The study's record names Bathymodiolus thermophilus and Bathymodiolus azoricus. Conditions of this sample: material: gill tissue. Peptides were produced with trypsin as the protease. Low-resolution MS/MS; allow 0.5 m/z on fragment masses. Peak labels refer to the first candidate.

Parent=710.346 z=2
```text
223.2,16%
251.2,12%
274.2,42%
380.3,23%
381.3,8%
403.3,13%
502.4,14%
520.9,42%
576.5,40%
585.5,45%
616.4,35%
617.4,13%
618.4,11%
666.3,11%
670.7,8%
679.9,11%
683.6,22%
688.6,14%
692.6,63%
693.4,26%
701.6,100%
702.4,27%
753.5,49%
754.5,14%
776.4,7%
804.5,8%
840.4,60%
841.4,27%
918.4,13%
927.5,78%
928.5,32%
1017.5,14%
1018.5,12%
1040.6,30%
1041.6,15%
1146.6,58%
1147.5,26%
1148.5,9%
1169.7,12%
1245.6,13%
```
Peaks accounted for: 223.2 a2, 251.2 b2, 274.2 y2, 380.3 b3, 381.3 b3 iso1, 403.3 y3, 502.4 y4, 520.9 y9++, 576.5 y10-H2O++, 585.5 y10++, 616.4 y5, 617.4 y5 iso1, 701.6 prec-H2O++, 753.5 y6, 754.5 y6 iso1, 776.4 a7, 804.5 b7, 840.4 y7, 841.4 y7 iso1, 918.4 b8, 927.5 y8, 928.5 y8 iso1, 1017.5 b9, 1040.6 y9, 1041.6 y9 iso1, 1146.6 b10, 1147.5 b10 iso1, 1169.7 y10, 1245.6 b11
Sequence: SYELSSHNVEVR (confident)
PTMs: none; Monoisotopic mass: 1418.6790 Da; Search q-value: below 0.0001; Precursor neutral mass: 1418.677 Da